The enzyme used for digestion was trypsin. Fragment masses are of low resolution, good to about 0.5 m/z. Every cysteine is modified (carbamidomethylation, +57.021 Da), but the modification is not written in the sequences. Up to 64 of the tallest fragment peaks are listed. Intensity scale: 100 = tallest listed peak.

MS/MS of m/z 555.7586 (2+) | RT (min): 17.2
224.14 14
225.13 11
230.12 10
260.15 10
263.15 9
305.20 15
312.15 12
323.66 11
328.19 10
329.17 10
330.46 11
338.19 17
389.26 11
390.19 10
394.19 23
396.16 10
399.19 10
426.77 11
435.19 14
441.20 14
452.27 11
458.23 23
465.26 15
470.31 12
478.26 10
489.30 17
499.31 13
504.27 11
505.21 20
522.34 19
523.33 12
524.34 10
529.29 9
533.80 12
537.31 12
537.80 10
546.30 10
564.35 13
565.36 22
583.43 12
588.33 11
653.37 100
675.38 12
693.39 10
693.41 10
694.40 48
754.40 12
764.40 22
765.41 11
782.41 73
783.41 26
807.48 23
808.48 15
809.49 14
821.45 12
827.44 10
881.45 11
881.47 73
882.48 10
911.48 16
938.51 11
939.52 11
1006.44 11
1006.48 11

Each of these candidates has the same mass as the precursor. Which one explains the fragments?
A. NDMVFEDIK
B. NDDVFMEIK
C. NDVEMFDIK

C, i.e. NDVEMFDIK.

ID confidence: 99%
Explained peaks: 653.37 [y5], 782.41 [y6], 881.47 [y7], 783.41 [y6 iso1], 458.23 [b4], 764.40 [y6-H2O], 522.34 [y4], 441.20 [b4-NH3 or y7++], 312.15 [b3-NH3], 504.27 [y4-H2O], 882.48 [y7 iso1], 230.12 [b2], 329.17 [b3], 260.15 [y2]